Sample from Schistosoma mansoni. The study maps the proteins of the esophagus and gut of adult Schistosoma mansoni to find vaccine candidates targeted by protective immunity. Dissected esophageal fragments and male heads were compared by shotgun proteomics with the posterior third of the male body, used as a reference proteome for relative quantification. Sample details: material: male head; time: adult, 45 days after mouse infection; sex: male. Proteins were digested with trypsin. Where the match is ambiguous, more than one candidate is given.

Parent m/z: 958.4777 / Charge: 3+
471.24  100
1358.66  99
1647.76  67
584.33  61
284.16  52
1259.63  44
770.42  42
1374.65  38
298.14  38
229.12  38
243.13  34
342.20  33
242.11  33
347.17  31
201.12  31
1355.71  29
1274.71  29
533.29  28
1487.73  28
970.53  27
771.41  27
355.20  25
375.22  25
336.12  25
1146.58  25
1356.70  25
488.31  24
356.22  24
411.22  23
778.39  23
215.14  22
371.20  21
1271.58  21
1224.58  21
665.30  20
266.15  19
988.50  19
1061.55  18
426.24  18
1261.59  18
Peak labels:
- y3, 371.20
- y7, 770.42
- y9, 970.53
- y12, 1259.63
- y13, 1374.65
- y14, 1487.73
- y15, 1647.76
- b2, 201.12
- y8-H2O(2+), 426.24
- b3-H2O, 284.16
- int(PAE), 298.14
- int(PAEL), 411.22
Possible identities:
1. LSTINPAELSTVC(cam)LDSSDTVGQTLHSK | highly likely
Mods: carbamidomethylation on C13
Formula: C120H201N33O46S
Theoretical neutral mass: 2872.4124 Da
Intensity explained: 32%
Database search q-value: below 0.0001
Protein match: Putative dynactin subunit (A0A3Q0KGS9)
Species: Schistosoma mansoni
Neutral mass: 2872.411 Da
Order taken from the database: L1-S2, T3-V12, S16-D18, T19-V20, G21-L24, H25-K27